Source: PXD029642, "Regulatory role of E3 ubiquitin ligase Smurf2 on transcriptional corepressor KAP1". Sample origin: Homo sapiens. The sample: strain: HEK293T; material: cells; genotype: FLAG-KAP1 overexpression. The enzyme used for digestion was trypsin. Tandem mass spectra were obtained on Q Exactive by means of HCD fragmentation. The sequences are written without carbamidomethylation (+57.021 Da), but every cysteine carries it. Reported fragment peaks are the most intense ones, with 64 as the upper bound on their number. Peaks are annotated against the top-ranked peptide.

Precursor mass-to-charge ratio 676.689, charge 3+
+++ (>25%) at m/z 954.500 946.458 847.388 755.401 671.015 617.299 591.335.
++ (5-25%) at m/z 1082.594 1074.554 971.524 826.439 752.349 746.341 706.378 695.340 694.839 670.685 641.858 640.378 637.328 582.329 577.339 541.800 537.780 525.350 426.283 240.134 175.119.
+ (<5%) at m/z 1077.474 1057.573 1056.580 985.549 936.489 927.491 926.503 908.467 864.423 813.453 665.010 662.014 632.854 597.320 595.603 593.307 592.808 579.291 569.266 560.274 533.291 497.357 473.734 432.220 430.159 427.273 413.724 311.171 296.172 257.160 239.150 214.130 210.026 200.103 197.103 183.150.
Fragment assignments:
m/z 175.12: y1
m/z 432.22: y3
m/z 560.27: y4
m/z 617.30: y5
m/z 746.34: y6
m/z 847.39: y7
m/z 946.46: y8
m/z 473.73: y8++
m/z 1074.55: y9
m/z 537.78: y9++
m/z 637.33: y11++
m/z 694.84: y12++
m/z 752.35: y13++
m/z 214.13: b2
m/z 426.28: b4
m/z 525.35: b5
m/z 640.38: b6
m/z 755.40: b7
m/z 826.44: b8
m/z 413.72: b8++
m/z 954.50: b9
m/z 1082.59: b10
m/z 541.80: b10++
m/z 591.34: b11++
m/z 641.86: b12++
m/z 706.38: b13++
m/z 592.81: y10-H2O++
m/z 197.10: b2-NH3
m/z 296.17: b3-NH3
m/z 936.49: b9-H2O
m/z 533.29: b10-NH3++
m/z 582.33: b11-H2O++
m/z 632.85: b12-H2O++
m/z 497.36: a5
m/z 926.50: a9
m/z 670.69: prec-H2O+++
m/z 671.02: prec-NH3+++
m/z 200.10: internal AQ
m/z 257.16: internal QK
m/z 430.16: internal N[Deamidated]DAQ
m/z 593.31: y10-H2O++ M+1
m/z 695.34: y12++ M+1
Suggested sequence: GRVLVN[Deamidated]DAQKVTEGQQER
Estimated probability: 99%
Explained intensity: 89% | Bond coverage: 14 of 17 | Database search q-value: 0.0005